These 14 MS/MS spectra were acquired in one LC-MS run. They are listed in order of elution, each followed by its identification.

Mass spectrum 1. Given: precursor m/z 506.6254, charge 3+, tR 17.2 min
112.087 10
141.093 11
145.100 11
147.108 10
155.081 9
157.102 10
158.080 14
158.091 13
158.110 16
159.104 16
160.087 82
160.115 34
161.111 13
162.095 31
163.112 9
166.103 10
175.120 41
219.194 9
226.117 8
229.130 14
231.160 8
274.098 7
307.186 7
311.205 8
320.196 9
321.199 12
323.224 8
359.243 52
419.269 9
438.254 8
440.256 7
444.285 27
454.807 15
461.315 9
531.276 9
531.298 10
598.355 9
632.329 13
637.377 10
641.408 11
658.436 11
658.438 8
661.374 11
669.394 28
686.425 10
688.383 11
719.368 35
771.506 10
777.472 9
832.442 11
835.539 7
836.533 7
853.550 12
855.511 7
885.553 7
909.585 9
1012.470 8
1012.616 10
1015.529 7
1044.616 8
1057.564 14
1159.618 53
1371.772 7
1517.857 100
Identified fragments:
175.120 y1 +R
359.243 y3 +IA
531.298 y5 +GD
632.329 y6 +T
719.368 y7 +S
832.442 y8 +I
1057.564 y11 +PGA
461.315 b1 +[iTRAQ8plex]-R
231.160 b1++
686.425 b4 +PGA
1044.616 b8
1159.618 b9 +D
158.091 y1-NH3
229.130 y2-NH3
598.355 b3-NH3
669.394 b4-NH3
226.117 PGA internal
112.087 imm. R-NH3
Best candidate: [iTRAQ8plex]-RPGAISTGDIAR (0.99)
Theoretical neutral mass: 1516.8628 Da
Error: -5.6 ppm
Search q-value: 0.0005
Source protein: Large ribosomal subunit protein uL3m (Mrpl3, Q99N95)
Protein's organism: Mus musculus
Measured neutral mass: 1516.854 Da
Order taken from the database: P2-A4, I10-A11

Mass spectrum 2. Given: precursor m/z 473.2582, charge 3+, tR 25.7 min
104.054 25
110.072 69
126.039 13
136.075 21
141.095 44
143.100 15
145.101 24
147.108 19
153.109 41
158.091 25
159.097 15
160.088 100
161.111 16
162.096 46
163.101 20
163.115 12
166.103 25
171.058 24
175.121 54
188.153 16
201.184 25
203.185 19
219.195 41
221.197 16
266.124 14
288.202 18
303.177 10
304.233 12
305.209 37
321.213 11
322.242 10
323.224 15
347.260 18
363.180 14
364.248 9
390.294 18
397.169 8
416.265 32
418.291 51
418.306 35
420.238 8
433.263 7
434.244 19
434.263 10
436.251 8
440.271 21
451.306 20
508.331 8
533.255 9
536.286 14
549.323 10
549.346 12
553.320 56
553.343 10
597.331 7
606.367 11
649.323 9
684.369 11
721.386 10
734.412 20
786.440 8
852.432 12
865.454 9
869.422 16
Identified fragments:
175.121 y1 +R
288.202 y2 +L
416.265 y3 +Q
553.320 y4 +H
684.369 y5 +M
418.291 b1 +[iTRAQ8plex]-L
549.346 b2 +M
606.367 b3 +G
734.412 b4 +Q
865.454 b5 +M
158.091 y1-NH3
536.286 y4-NH3
390.294 a1
397.169 QMH internal
104.054 imm. M
110.072 imm. H
Best candidate: [iTRAQ8plex]-LMGQMHQLR (0.99)
Theoretical neutral mass: 1416.7637 Da
Error: -7.7 ppm
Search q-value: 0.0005
Source protein: Golgin subfamily A member 5 (Golga5, Q9QYE6)
Protein's organism: Mus musculus
Measured neutral mass: 1416.753 Da
Order taken from the database: none

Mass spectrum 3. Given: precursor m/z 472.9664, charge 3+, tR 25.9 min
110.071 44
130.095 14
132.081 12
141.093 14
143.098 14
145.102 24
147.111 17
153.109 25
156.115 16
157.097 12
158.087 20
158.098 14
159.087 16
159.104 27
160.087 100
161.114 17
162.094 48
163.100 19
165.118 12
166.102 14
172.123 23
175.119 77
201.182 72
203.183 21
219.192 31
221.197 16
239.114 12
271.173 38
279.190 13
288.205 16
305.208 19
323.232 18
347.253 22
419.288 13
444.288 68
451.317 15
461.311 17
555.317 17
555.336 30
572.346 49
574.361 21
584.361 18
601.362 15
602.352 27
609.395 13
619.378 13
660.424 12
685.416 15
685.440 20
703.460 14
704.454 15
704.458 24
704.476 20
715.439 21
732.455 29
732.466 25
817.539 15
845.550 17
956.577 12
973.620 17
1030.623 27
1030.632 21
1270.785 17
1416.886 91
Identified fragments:
175.119 y1 +R
288.205 y2 +L
444.288 y4 +GV
572.346 y5 +Q
685.440 y6 +I
956.577 y9 +GTL
461.311 b1 +[iTRAQ8plex]-R
619.378 b3 +GT
732.466 b4 +L
845.550 b5 +I
973.620 b6 +Q
1030.632 b7 +G
271.173 y2-NH3
555.317 y5-NH3
601.362 b3-H2O
602.352 b3-NH3
715.439 b4-NH3
704.476 a4
1416.886 prec
Best candidate: [iTRAQ8plex]-RGTLIQGVLR (0.99)
Theoretical neutral mass: 1415.8879 Da
Error: -7.4 ppm
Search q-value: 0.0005
Source protein: DIS3-like exonuclease 2 (Dis3l2, Q8CI75)
Protein's organism: Mus musculus
Measured neutral mass: 1415.877 Da
Order taken from the database: G2-T3

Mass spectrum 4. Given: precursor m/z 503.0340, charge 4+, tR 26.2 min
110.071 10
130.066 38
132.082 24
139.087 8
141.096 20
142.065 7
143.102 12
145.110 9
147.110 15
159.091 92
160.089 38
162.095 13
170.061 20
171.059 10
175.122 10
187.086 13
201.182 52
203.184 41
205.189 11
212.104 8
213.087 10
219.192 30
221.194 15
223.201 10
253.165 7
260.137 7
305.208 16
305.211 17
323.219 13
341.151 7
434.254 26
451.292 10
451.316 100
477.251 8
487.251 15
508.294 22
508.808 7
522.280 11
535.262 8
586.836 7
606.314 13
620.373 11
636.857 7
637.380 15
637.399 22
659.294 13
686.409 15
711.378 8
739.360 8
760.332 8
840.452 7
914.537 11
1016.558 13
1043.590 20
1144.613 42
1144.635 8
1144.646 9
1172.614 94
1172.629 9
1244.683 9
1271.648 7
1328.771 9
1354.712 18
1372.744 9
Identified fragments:
451.316 y1 +K[iTRAQ8plex]
637.399 y2 +W
434.254 b1 +[iTRAQ8plex]-E
914.537 b5
1043.590 b6 +E
1172.614 b7 +E
1372.744 b9 +VT
620.373 y2-NH3
686.409 b3-NH3
1354.712 b9-H2O
1144.635 a7
159.091 imm. W
305.211 whole tag
Best candidate: [iTRAQ8plex]-ELRPNEEVTWK[iTRAQ8plex] (0.99)
Theoretical neutral mass: 2008.1203 Da
Error: -6.7 ppm
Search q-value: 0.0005
Source protein: NADH dehydrogenase [ubiquinone] 1 beta subcomplex subunit 1 (Ndufb1, P0DN34)
Protein's organism: Mus musculus
Measured neutral mass: 2008.107 Da
Order taken from the database: L2-N5, V8-T9

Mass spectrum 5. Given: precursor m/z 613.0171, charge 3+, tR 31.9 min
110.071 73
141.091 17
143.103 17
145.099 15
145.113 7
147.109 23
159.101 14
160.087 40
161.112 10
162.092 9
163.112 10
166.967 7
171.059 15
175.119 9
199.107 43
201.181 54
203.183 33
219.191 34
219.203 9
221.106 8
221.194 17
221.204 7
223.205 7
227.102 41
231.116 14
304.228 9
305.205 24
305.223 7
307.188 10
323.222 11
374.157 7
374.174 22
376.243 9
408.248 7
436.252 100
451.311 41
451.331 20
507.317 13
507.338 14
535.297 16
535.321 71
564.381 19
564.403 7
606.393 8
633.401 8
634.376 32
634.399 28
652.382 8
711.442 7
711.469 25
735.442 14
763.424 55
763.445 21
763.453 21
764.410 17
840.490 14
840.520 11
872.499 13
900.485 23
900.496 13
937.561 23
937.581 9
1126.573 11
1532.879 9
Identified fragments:
451.311 y1 +K[iTRAQ8plex]
564.403 y2 +L
711.469 y3 +F
840.520 y4 +E
937.561 y5 +P
436.252 b1 +[iTRAQ8plex]-M
535.321 b2 +V
634.399 b3 +V
763.424 b4 +E
900.496 b5 +H
1126.573 b7 +PE
507.317 a2
606.393 a3
872.499 a5
110.071 imm. H
Best candidate: [iTRAQ8plex]-MVVEHPEFLK[iTRAQ8plex] (0.99)
Theoretical neutral mass: 1836.0429 Da
Error: -7.3 ppm
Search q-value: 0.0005
Measured neutral mass: 1836.029 Da
Order taken from the database: none

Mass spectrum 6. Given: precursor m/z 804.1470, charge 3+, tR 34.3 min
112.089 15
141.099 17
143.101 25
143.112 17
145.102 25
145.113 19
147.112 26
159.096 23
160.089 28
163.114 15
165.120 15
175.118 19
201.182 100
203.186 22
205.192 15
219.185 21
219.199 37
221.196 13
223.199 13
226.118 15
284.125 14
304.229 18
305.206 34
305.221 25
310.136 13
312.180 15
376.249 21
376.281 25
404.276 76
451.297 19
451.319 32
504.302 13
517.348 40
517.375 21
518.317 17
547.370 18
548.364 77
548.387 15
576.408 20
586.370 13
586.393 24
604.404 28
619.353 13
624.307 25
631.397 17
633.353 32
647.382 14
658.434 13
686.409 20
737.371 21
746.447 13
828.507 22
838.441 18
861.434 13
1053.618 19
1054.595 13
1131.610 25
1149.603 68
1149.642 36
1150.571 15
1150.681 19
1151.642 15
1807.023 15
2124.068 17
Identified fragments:
175.118 y1 +R
624.307 y5
838.441 y7 +TL
1149.642 y10 +PTI
1807.023 y13 +PQK[iTRAQ8plex]
404.276 b1 +[iTRAQ8plex]-V
517.375 b2 +L
604.404 b3 +S
631.397 b6++ +PQK[iTRAQ8plex]
1131.610 y10-H2O
586.393 b3-H2O
828.507 b10-H2O++
376.281 a1
576.408 a3
Best candidate: [iTRAQ8plex]-VLSPQK[iTRAQ8plex]PTITLSAYQR (0.90)
Theoretical neutral mass: 2409.4205 Da
Error: -0.6 ppm
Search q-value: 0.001
Source protein: Nuclear pore complex protein Nup88 (Nup88, Q8CEC0)
Protein's organism: Mus musculus
Measured neutral mass: 2409.419 Da
Order taken from the database: P4-K6, P7-I9, T10-L11, S12-Q15

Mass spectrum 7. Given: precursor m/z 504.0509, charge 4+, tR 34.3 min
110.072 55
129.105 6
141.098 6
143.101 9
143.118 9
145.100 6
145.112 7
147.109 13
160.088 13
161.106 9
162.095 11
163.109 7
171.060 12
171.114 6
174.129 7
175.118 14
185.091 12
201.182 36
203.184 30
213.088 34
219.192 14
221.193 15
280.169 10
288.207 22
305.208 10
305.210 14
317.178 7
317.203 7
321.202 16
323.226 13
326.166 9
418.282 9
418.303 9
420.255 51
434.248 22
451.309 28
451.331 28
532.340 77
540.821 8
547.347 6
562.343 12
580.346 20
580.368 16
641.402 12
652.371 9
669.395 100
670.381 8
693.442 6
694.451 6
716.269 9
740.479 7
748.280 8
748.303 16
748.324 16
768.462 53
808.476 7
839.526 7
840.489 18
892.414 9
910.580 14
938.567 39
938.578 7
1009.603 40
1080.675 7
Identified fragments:
580.368 y2 +EK[iTRAQ8plex]
693.442 y3 +L
808.476 y4 +D
418.303 b1 +[iTRAQ8plex]-L
532.340 b2 +N
669.395 b3 +H
768.462 b4 +V
420.255 b5++ +A
938.578 b6 +V
1009.603 b7 +A
562.343 y2-H2O
652.371 b3-NH3
641.402 a3
910.580 a6
143.118 VA-CO internal
171.114 VA internal
185.091 PD-CO internal
213.088 PD internal
110.072 imm. H
Best candidate: [iTRAQ8plex]-LNHVAVAVPDLEK[iTRAQ8plex] (0.99)
Theoretical neutral mass: 2012.1880 Da
Error: -6.7 ppm
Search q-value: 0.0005
Source protein: Methylmalonyl-CoA epimerase, mitochondrial (Mcee, Q9D1I5)
Protein's organism: Mus musculus
Measured neutral mass: 2012.174 Da
Order taken from the database: V8-P9, E12-K13

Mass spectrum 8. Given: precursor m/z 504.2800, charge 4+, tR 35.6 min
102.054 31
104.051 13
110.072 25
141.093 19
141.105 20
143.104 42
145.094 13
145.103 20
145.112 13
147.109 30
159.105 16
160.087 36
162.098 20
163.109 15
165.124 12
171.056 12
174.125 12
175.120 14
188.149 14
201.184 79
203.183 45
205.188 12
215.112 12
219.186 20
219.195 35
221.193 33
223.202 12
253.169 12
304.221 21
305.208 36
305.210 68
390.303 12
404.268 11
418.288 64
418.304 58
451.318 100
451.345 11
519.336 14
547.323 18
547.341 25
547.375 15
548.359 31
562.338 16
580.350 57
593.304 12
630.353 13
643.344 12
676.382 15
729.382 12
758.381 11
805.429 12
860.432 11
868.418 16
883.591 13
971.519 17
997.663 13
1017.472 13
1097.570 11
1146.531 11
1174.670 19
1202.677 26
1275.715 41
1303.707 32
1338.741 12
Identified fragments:
451.318 y1 +K[iTRAQ8plex]
580.350 y2 +E
1338.741 y8
418.304 b1 +[iTRAQ8plex]-L
547.341 b2 +E
676.382 b3 +E
1202.677 b7
1303.707 b8 +T
643.344 b8-H2O++
390.303 a1
519.336 a2
1174.670 a7
1275.715 a8
102.054 imm. E
104.051 imm. M
Best candidate: [iTRAQ8plex]-LEEQLRETMEK[iTRAQ8plex] (0.99)
Theoretical neutral mass: 2013.1026 Da
Error: -5.8 ppm
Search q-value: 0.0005
Source protein: GrpE protein homolog 1, mitochondrial (Grpel1, Q99LP6)
Protein's organism: Mus musculus
Measured neutral mass: 2013.091 Da
Order taken from the database: Q4-E7

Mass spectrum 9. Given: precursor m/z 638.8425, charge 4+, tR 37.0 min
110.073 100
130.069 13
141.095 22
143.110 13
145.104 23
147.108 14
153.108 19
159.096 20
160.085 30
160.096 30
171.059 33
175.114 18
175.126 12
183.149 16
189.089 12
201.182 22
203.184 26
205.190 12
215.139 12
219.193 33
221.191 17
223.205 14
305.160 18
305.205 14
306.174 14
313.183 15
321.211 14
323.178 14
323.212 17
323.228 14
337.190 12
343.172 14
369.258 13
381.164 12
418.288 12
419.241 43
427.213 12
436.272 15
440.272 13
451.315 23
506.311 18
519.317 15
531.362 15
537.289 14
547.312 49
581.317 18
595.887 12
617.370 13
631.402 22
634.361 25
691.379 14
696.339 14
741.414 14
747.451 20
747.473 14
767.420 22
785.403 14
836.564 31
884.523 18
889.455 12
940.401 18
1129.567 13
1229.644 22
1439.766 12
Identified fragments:
506.311 y4
634.361 y5 +Q
747.451 y6 +L
884.523 y7 +H
1229.644 y10 +TDE
1439.766 y12 +PL
547.312 b2 +[iTRAQ8plex]-NQ
305.160 y2-NH3
767.420 b4-H2O
519.317 a2
110.073 imm. H
Best candidate: [iTRAQ8plex]-NQHTLSQPLTDEHLQALFR (0.90)
Theoretical neutral mass: 2551.3450 Da
Error: -1.6 ppm
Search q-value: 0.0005
Source protein: EPM2A-interacting protein 1 (Epm2aip1, Q8VEH5)
Protein's organism: Mus musculus
Measured neutral mass: 2551.341 Da
Order taken from the database: N1-Q2, H3-Q7, P8-L9, T10-E12, A16-R19

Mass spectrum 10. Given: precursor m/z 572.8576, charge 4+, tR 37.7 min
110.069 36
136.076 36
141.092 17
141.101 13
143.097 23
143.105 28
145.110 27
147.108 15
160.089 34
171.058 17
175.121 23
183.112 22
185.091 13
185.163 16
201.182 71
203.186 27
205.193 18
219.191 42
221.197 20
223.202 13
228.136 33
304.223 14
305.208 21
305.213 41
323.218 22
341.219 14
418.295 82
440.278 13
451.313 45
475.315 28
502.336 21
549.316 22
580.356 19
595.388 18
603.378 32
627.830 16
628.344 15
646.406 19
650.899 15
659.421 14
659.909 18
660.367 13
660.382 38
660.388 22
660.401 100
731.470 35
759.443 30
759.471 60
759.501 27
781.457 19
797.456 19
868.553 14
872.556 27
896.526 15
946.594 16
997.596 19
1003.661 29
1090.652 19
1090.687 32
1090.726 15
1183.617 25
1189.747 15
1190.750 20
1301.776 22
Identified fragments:
175.121 y1 +R
1003.661 y6
502.336 y6++
1090.687 y7 +S
1189.747 y8 +V
595.388 y8++
659.421 y9++ +Q
418.295 b1 +[iTRAQ8plex]-L
475.315 b2 +G
603.378 b3 +Q
660.401 b4 +G
759.471 b5 +V
872.556 b6 +L
650.899 y9-NH3++
731.470 a5
341.219 LVQ internal
305.213 whole tag
1190.750 y8 isotope
Best candidate: [iTRAQ8plex]-LGQGVLVQVSPSLVK[iTRAQ8plex]R (0.99)
Theoretical neutral mass: 2287.4201 Da
Error: -8.2 ppm
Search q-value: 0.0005
Source protein: Exosome complex component RRP4 (Exosc2, Q8VBV3)
Protein's organism: Mus musculus
Measured neutral mass: 2287.401 Da
Order taken from the database: P11-K15

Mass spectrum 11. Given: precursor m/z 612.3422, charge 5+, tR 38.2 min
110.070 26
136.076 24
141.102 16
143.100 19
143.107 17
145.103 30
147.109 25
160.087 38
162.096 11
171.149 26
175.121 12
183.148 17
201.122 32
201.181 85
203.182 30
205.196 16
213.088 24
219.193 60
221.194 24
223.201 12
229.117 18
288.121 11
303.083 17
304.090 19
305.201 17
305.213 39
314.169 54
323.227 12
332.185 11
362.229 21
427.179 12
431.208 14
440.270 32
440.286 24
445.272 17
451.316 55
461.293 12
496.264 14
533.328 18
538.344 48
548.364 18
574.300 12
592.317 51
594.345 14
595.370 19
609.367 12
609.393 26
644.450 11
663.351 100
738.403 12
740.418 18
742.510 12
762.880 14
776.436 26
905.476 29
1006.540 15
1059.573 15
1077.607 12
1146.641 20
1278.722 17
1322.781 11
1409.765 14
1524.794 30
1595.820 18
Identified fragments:
451.316 y1 +K[iTRAQ8plex]
538.344 y2 +S
595.370 y3 +G
362.229 b1 +[iTRAQ8plex]-G
592.317 b3 +TE
663.351 b4 +A
776.436 b5 +I
905.476 b6 +E
1006.540 b7 +T
445.272 b2-H2O
574.300 b3-H2O
314.169 EAI internal
Best candidate: [iTRAQ8plex]-GTEAIETVSEAPLK[iTRAQ8plex]VEEAGSK[iTRAQ8plex] (0.90)
Theoretical neutral mass: 3056.7009 Da
Error: -8.6 ppm
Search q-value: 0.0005
Source protein: Nuclear receptor corepressor 2 (Ncor2, Q9WU42)
Protein's organism: Mus musculus
Measured neutral mass: 3056.675 Da
Order taken from the database: T2-E3, V8-A18

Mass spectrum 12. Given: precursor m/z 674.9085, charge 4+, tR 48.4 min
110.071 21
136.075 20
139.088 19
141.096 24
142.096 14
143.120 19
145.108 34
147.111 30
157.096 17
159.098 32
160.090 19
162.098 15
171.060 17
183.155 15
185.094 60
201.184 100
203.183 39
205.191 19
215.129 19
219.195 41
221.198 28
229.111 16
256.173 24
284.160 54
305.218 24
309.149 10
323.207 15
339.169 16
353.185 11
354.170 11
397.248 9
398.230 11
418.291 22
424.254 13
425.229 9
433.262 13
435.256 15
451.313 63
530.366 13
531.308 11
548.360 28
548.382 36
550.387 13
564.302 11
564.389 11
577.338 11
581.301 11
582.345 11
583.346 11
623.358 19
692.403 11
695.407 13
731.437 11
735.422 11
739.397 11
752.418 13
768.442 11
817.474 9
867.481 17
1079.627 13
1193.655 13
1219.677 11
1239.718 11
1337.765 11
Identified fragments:
451.313 y1 +K[iTRAQ8plex]
548.382 y2 +P
185.094 b2 +[Acetyl]-AA
284.160 b3 +V
397.248 b4 +L
752.418 b7 +QQV
530.366 y2-H2O
157.096 a2
Best candidate: [Acetyl]-AAVLQQVLERPELNK[iTRAQ8plex]LPK[iTRAQ8plex] (0.90)
Theoretical neutral mass: 2695.6210 Da
Error: -6.0 ppm
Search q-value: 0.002
Source protein: Nucleoprotein TPR (Tpr, F6ZDS4)
Protein's organism: Mus musculus
Measured neutral mass: 2695.605 Da
Order taken from the database: A1-A2, Q5-V7, L8-L16

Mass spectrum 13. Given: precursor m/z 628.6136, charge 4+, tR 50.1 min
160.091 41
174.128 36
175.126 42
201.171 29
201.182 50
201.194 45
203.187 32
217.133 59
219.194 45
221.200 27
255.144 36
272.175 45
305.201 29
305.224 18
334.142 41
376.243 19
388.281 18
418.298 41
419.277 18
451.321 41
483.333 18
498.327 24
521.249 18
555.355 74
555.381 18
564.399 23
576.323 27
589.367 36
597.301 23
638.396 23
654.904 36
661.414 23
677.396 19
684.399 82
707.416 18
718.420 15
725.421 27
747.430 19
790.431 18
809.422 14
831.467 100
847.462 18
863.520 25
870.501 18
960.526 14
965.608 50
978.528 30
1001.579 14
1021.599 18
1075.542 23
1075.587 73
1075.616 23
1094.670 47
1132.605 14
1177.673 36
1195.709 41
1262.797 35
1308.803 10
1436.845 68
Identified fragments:
272.175 y2 +PR
555.355 y5 +GLL
684.399 y6 +E
831.467 y7 +F
978.528 y8 +F
1075.587 y9 +P
418.298 b1 +[iTRAQ8plex]-L
965.608 b3 +K[iTRAQ8plex]D
1094.670 b4 +E
1195.709 b5 +T
1308.803 b6 +L
654.904 b6++
1436.845 b7 +Q
255.144 y2-NH3
960.526 y8-H2O
589.367 b5-H2O++
Best candidate: [iTRAQ8plex]-LK[iTRAQ8plex]DETLQPFFEGLLPR (0.99)
Theoretical neutral mass: 2510.4358 Da
Error: -4.2 ppm
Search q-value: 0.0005
Measured neutral mass: 2510.425 Da
Order taken from the database: K2-D3, G12-L14, P15-R16

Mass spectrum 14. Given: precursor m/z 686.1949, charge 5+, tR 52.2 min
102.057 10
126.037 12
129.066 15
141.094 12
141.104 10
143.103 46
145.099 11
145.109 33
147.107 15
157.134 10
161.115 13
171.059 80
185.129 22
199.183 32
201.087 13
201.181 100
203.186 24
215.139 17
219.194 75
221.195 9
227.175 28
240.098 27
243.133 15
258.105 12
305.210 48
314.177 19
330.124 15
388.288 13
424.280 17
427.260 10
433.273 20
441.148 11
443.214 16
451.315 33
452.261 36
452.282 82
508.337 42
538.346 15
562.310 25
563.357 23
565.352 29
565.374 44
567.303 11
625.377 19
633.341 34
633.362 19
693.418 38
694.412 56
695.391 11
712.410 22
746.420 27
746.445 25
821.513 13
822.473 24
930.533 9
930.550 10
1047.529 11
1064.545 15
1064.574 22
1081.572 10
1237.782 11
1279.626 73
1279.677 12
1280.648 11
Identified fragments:
451.315 y1 +K[iTRAQ8plex]
538.346 y2 +S
625.377 y3 +S
712.410 y4 +S
433.273 b1 +[iTRAQ8plex]-Q
562.310 b2 +E
633.341 b3 +A
930.550 b6 +LLA
930.533 b12-H2O++
305.210 whole tag
Best candidate: [iTRAQ8plex]-QEALLAAISEK[iTRAQ8plex]DANIALLELSSSK[iTRAQ8plex] (0.90)
Theoretical neutral mass: 3425.9749 Da
Error: -10.7 ppm
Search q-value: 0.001
Source protein: ELKS/Rab6-interacting/CAST family member 1 (Erc1, Q99MI1)
Protein's organism: Mus musculus
Measured neutral mass: 3425.938 Da
Order taken from the database: L4-A6, A7-L20

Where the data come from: Sample: Mus musculus. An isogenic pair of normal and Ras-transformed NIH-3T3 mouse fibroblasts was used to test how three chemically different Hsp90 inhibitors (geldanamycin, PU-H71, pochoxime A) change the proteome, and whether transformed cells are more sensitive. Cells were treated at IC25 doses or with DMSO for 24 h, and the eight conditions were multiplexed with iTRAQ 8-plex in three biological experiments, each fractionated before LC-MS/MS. Cell pellets after 24 h inhibitor or DMSO treatment; tryptic digestion, iTRAQ 8-plex labelling, peptide fractionation, LC-MS/MS on TripleTOF 5600, quantification with ProteinPilot. Sample details: material: cultured fibroblast cells; time: 24 h treatment; medium: DMEM with 10% fetal bovine serum; mixed in run: normal NIH-3T3 and Ras-transformed NIH-3T3 cells treated with vehicle (DMSO), geldanamycin, PU-H71 or pochoxime A. Cleaved with trypsin. The experiment used TripleTOF 5600 as its mass spectrometer.